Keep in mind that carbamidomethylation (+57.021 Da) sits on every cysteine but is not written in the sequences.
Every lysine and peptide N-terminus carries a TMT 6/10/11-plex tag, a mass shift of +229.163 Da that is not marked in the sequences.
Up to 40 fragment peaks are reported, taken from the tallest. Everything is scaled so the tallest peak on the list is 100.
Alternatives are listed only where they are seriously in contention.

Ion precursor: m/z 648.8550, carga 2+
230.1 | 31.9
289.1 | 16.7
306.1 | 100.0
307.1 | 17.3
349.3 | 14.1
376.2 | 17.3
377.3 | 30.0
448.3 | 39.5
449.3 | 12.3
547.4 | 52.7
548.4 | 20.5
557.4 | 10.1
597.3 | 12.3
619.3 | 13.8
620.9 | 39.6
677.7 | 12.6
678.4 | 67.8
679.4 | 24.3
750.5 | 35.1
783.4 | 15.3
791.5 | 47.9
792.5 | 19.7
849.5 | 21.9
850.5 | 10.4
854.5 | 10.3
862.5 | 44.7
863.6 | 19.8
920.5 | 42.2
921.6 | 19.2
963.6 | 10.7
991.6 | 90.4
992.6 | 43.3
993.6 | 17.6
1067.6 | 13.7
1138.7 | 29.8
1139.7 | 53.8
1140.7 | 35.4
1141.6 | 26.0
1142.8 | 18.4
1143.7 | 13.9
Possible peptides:
1. FAVMLAEMR [99%]
Modifications: only the fixed ones | Matched intensity: 68% | Backbone bonds with an ion: 7 of 8 | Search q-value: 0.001 | Taxon: Pelagomonas calceolata | Neutral mass: 1295.695 Da
Interpreted peaks:
289.1 → y2-17
306.1 → y2
349.3 → a1
377.3 → b1
448.3 → b2
449.3 → b2 iso1
547.4 → b3
548.4 → b3 iso1
619.3 → y5
678.4 → b4
679.4 → b4 iso1
750.5 → y6
791.5 → b5
792.5 → b5 iso1
849.5 → y7
850.5 → y7 iso1
862.5 → b6
863.6 → b6 iso1
920.5 → y8
921.6 → y8 iso1
963.6 → a7
991.6 → b7
992.6 → b7 iso1

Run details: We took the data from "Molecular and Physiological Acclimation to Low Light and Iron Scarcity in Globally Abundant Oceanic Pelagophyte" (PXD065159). Species of origin: Pelagomonas calceolata. The sample: strain: CCMP1756; material: cells; medium: Aquil synthetic seawater; mixed conditions: iron replete, deplete and resupply at high and low light, day and night, plus pooled reference; fraction: 10. Proteins were subjected to digestion with trypsin. Instrument used: LTQ Orbitrap Velos. Fragmentation used: CID. Fragments were measured at unit resolution, so match them within 0.5 m/z.